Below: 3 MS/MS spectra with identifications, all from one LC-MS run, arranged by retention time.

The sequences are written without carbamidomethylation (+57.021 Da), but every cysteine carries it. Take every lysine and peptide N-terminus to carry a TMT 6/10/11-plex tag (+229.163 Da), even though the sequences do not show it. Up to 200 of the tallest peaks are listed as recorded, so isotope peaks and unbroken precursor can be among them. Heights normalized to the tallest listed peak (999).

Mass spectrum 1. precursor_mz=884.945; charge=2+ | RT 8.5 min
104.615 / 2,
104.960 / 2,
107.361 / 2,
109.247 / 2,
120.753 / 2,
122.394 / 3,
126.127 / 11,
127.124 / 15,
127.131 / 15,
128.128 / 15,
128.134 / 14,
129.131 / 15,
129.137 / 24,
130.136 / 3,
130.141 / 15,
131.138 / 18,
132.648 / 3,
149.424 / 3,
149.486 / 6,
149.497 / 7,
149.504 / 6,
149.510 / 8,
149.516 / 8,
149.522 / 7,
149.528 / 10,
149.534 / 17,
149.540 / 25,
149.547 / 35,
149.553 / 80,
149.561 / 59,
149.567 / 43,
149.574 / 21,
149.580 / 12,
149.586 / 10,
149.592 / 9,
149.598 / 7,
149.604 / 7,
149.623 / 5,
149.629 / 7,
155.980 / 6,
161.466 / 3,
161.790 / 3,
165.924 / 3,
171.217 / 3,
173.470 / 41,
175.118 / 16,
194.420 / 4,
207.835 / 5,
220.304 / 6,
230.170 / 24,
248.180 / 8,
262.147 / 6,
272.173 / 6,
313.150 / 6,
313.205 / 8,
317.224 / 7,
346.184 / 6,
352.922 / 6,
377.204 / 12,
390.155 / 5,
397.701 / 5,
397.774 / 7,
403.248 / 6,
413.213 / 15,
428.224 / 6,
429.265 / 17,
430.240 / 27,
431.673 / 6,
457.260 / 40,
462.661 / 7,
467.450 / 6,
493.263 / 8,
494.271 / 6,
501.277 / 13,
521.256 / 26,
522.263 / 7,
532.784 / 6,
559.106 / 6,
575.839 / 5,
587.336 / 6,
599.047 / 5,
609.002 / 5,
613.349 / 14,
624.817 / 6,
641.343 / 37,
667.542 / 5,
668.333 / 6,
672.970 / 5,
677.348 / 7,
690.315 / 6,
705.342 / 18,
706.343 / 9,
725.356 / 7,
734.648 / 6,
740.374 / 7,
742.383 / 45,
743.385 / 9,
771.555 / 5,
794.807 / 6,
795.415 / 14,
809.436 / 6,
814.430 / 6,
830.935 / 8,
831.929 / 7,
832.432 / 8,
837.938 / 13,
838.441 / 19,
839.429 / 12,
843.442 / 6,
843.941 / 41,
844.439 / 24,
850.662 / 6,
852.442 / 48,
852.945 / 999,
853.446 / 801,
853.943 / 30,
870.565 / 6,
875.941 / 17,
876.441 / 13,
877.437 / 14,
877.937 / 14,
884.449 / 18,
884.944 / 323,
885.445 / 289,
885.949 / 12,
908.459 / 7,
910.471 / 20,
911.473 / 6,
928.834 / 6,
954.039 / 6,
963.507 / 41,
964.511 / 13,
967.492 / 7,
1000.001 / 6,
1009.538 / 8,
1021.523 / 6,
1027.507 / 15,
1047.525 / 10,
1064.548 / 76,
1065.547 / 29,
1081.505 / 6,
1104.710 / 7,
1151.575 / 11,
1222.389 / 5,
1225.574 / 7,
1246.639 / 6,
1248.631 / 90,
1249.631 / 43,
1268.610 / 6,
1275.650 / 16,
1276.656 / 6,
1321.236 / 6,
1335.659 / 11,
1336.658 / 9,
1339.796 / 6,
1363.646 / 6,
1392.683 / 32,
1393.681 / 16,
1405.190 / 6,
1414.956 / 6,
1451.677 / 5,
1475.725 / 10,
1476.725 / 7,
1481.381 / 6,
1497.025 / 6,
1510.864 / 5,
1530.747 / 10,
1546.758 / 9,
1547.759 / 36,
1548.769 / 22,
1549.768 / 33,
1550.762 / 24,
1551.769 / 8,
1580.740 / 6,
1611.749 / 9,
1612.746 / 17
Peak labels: 126.13 reporter; 127.12 reporter; 127.13 reporter; 128.13 reporter; 128.13 reporter; 129.13 reporter; 129.14 reporter; 130.14 reporter; 130.14 reporter; 131.14 reporter; 175.12 y1; 230.17 cleaved tag; 262.15 y2; 313.15 internal APGS; 377.20 b1; 413.21 y4-NH3; 430.24 y4; 457.26 b3-CH4SO; 493.26 a3; 494.27 a3 M+1; 501.28 y5; 521.26 b3; 522.26 b3 M+1; 624.82 y14(2+); 641.34 b5-CH4SO; 668.33 y15(2+); 677.35 a5; 705.34 b5; 706.34 b5 M+1; 725.36 y8-NH3; 742.38 y8; 743.39 y8 M+1; 795.42 y9-H2O; 852.95 p-CH4SO(2+); 853.45 p-CH4SO(2+) M+1; 853.94 p-CH4SO(2+) M+2; 875.94 p-H2O(2+); 876.44 p-H2O(2+) M+1; 884.94 p(2+); 885.45 p(2+) M+1; 885.95 p(2+) M+2; 910.47 y10; 911.47 y10 M+1; 963.51 b9-CH4SO; 964.51 b9-CH4SO M+1; 967.49 y11; 1027.51 b9; 1047.53 y12-NH3; 1064.55 y12; 1065.55 y12 M+1; 1151.58 y13; 1248.63 y14; 1249.63 y14 M+1; 1268.61 b12; 1275.65 b13-CH4SO; 1276.66 b13-CH4SO M+1; 1335.66 y15; 1336.66 y15 M+1; 1392.68 y16; 1393.68 y16 M+1
Proposed sequence: M[+15.9949]GSPSPGPAPGSAPASR (prob. 99%)

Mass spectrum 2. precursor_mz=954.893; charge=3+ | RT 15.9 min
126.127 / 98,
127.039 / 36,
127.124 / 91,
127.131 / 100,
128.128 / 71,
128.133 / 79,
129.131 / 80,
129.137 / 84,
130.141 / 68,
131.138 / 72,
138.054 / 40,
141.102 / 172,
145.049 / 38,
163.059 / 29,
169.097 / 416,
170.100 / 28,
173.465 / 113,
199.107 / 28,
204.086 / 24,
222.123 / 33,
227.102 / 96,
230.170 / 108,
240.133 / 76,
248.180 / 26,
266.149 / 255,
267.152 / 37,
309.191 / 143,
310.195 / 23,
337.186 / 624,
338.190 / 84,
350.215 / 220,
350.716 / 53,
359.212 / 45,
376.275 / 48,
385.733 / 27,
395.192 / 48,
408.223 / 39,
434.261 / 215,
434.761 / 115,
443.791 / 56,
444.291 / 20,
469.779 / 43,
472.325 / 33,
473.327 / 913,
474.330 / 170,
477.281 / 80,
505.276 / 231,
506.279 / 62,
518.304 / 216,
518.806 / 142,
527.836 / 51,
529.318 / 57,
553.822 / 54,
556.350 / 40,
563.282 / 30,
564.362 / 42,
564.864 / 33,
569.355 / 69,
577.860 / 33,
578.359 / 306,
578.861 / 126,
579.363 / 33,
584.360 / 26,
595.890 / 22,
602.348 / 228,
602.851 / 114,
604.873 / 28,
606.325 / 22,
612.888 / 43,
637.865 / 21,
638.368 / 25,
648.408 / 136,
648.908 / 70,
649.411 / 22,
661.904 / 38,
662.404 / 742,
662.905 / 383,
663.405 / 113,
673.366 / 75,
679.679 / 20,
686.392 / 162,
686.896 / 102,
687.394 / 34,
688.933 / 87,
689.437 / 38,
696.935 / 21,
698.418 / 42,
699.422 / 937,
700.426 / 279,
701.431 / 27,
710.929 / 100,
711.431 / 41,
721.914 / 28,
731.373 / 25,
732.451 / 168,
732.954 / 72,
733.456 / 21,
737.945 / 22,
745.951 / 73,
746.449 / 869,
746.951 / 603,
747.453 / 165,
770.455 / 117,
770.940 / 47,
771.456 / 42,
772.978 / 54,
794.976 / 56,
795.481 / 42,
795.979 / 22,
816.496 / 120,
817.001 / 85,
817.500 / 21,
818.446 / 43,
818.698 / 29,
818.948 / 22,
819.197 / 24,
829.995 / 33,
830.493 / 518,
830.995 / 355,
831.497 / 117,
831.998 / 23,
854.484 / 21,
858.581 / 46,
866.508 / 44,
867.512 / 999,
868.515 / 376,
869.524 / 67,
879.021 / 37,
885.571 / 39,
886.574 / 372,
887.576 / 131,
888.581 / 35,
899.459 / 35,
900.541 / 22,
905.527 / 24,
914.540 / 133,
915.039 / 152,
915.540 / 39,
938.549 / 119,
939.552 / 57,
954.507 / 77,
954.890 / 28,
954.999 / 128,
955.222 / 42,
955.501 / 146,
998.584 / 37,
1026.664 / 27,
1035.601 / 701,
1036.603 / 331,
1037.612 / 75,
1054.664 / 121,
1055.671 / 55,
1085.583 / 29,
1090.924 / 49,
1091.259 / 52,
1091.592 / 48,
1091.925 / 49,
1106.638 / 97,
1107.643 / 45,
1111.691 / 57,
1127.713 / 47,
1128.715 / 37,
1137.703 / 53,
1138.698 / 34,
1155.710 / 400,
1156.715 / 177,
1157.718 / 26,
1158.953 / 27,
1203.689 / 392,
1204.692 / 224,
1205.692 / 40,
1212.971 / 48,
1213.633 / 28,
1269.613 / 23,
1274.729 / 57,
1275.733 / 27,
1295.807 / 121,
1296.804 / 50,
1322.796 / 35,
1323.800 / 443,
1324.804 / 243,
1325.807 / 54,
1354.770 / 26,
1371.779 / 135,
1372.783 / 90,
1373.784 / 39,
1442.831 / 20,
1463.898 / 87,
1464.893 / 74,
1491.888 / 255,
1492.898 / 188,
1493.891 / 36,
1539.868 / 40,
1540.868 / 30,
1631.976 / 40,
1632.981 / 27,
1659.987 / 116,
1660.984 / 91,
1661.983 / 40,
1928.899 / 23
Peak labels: 126.13 reporter; 127.12 reporter; 127.13 reporter; 128.13 reporter; 128.13 reporter; 129.13 reporter; 129.14 reporter; 130.14 reporter; 131.14 reporter; 141.10 internal PA-CO; 169.10 internal PA; 170.10 internal PA M+1; 199.11 internal TP; 227.10 internal PE; 230.17 cleaved tag; 240.13 internal APA; 266.15 internal PAP; 267.15 internal PAP M+1; 337.19 internal PAPA; 338.19 internal PAPA M+1; 350.22 y4(2+); 350.72 y4(2+) M+1; 359.21 b1; 376.28 y1; 385.73 y5(2+); 395.19 internal PAPE; 434.26 y6(2+); 434.76 y6(2+) M+1; 443.79 b4(2+); 444.29 b4(2+) M+1; 469.78 y7(2+); 473.33 y2; 474.33 y2 M+1; 505.28 internal PAPAPA; 506.28 internal PAPAPA M+1; 518.30 y8(2+); 518.81 y8(2+) M+1; 527.84 b6(2+); 529.32 b3; 553.82 y9(2+); 563.28 internal PAPAPE; 569.36 b7-H2O(2+); 578.36 b7(2+); 578.86 b7(2+) M+1; 579.36 b7(2+) M+2; 584.36 y3-H2O; 602.35 y10(2+); 602.85 y10(2+) M+1; 637.87 y11(2+); 638.37 y11(2+) M+1; 662.40 b9(2+); 662.91 b9(2+) M+1; 663.41 b9(2+) M+2; 686.39 y12(2+); 686.90 y12(2+) M+1; 687.39 y12(2+) M+2; 699.42 y4; 700.43 y4 M+1; 701.43 y4 M+2; 710.93 b10(2+); 711.43 b10(2+) M+1; 721.91 y13(2+); 746.45 b11(2+); 746.95 b11(2+) M+1; 747.45 b11(2+) M+2; 770.46 y5; 771.46 y5 M+1; 794.98 b12(2+); 795.48 b12(2+) M+1; 795.98 b12(2+) M+2; 830.49 b13(2+); 831.00 b13(2+) M+1; 831.50 b13(2+) M+2; 832.00 b13(2+) M+3; 854.48 y16(2+); 858.58 a4; 867.51 y6; 868.52 y6 M+1; 869.52 y6 M+2; 879.02 b14(2+); 886.57 b4; 887.58 b4 M+1; 888.58 b4 M+2; 905.53 b15-H2O(2+); 914.54 b15(2+); 915.04 b15(2+) M+1; 915.54 b15(2+) M+2; 938.55 y7; 939.55 y7 M+1; 954.89 p(3+); 955.22 p(3+) M+1; 998.58 b17(2+); 1026.66 a6; 1035.60 y8; 1036.60 y8 M+1; 1037.61 y8 M+2; 1054.66 b6; 1055.67 b6 M+1; 1106.64 y9; 1107.64 y9 M+1; 1127.71 a7; 1128.72 a7 M+1; 1137.70 b7-H2O; 1138.70 b7-H2O M+1; 1155.71 b7; 1156.72 b7 M+1; 1157.72 b7 M+2; 1203.69 y10; 1204.69 y10 M+1; 1205.69 y10 M+2; 1274.73 y11; 1275.73 y11 M+1; 1295.81 a9; 1296.80 a9 M+1; 1323.80 b9; 1324.80 b9 M+1; 1325.81 b9 M+2; 1371.78 y12; 1372.78 y12 M+1; 1373.78 y12 M+2; 1463.90 a11; 1464.89 a11 M+1; 1491.89 b11; 1492.90 b11 M+1; 1493.89 b11 M+2; 1539.87 y14; 1540.87 y14 M+1; 1631.98 a13; 1632.98 a13 M+1; 1659.99 b13; 1660.98 b13 M+1; 1661.98 b13 M+2
Proposed sequence: EGIKPATPAPAPAPAPAPAPEPK (prob. 99%)

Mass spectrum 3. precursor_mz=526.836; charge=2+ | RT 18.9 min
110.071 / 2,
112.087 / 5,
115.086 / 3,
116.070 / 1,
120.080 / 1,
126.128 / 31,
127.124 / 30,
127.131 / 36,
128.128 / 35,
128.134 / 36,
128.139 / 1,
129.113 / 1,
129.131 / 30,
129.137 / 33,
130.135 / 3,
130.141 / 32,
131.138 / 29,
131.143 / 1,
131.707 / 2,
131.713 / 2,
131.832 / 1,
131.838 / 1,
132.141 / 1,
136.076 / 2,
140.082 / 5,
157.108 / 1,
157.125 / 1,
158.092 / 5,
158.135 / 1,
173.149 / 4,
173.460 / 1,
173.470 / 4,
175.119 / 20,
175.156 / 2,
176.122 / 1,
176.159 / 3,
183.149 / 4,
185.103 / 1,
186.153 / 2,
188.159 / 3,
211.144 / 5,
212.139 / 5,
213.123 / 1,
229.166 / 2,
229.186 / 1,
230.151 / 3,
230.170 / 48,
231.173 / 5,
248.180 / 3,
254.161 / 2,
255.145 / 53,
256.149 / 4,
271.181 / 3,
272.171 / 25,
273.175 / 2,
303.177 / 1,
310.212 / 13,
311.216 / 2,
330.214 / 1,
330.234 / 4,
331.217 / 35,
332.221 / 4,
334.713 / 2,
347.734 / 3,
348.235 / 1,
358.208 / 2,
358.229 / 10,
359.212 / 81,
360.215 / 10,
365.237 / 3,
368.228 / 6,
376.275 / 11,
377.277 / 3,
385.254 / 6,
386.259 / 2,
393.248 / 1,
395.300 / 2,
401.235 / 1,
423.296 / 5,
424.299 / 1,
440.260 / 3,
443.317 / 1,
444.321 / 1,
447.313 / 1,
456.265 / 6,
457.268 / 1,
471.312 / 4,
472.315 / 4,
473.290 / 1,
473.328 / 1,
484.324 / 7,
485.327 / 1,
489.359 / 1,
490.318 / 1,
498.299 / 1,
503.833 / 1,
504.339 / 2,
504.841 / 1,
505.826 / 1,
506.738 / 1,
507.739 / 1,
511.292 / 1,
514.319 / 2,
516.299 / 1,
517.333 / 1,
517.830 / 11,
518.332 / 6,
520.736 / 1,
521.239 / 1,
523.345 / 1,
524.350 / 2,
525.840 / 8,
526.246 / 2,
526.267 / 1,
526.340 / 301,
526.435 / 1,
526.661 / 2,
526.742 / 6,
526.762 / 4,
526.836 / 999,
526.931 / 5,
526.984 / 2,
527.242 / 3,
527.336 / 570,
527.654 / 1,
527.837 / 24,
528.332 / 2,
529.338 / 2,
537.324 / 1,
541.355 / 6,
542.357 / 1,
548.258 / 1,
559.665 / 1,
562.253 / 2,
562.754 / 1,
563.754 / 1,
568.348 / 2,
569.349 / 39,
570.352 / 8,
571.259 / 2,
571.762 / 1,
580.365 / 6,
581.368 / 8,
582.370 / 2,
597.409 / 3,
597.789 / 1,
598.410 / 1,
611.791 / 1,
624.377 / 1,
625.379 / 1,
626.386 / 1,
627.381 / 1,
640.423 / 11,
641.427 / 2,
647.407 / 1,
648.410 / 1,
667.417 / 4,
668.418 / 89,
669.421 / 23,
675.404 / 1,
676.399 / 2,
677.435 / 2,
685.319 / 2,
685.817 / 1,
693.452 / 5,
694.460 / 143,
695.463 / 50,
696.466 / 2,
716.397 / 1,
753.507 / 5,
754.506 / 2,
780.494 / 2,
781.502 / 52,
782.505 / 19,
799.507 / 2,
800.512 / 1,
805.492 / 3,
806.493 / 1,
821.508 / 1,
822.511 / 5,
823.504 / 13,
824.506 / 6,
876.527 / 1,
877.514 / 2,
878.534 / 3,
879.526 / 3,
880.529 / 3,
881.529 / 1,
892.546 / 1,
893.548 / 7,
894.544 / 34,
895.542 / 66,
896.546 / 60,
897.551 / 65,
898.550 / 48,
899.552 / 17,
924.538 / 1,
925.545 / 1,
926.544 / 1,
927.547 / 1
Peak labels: 112.09 imm(R-NH3); 126.13 reporter; 127.12 reporter; 127.13 reporter; 128.13 reporter; 128.13 reporter; 128.14 reporter; 129.11 imm(R); 129.13 reporter; 129.14 reporter; 130.14 reporter; 130.14 reporter; 131.14 reporter; 131.14 reporter; 157.11 y1-H2O; 158.09 y1-NH3; 175.12 y1; 176.12 y1 M+1; 183.15 internal PI-CO; 211.14 internal PI; 230.17 cleaved tag; 231.17 cleaved tag M+1; 254.16 y2-H2O; 255.15 y2-NH3; 256.15 y2-NH3 M+1; 272.17 y2; 273.18 y2 M+1; 310.21 internal PIV; 311.22 internal PIV M+1; 331.22 a1; 332.22 a1 M+1; 347.73 y6(2+); 348.24 y6(2+) M+1; 359.21 b1; 360.22 b1 M+1; 368.23 y3-NH3; 385.25 y3; 386.26 y3 M+1; 423.30 internal PIVI; 424.30 internal PIVI M+1; 456.27 b2; 457.27 b2 M+1; 484.32 y4; 485.33 y4 M+1; 517.83 p-H2O(2+); 518.33 p-H2O(2+) M+1; 526.84 p(2+); 541.36 a3; 542.36 a3 M+1; 569.35 b3; 570.35 b3 M+1; 597.41 y5; 598.41 y5 M+1; 640.42 a4; 641.43 a4 M+1; 668.42 b4; 669.42 b4 M+1; 677.44 y6-NH3; 694.46 y6; 695.46 y6 M+1; 696.47 y6 M+2; 753.51 a5; 754.51 a5 M+1; 781.50 b5; 782.51 b5 M+1
Proposed sequence: EPIVIPR (prob. 90%); EPLVIPR (prob. 10%)
Leucine and isoleucine cannot be told apart here.

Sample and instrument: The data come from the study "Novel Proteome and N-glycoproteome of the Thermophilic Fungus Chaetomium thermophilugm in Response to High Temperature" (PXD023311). Sample organism: Thermochaetoides thermophila. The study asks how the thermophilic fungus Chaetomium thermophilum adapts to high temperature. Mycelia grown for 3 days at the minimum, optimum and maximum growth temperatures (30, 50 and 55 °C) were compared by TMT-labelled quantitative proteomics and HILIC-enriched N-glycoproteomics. Conditions of this sample: strain: CGMCC 3.17990; material: mycelium; medium: CCM medium; time: 3 days growth; temperature: 30, 50 and 55 °C mixed in one TMT set; fraction: 5. Protease for the digest: trypsin. MS/MS on Q Exactive Plus, fragmentation by HCD.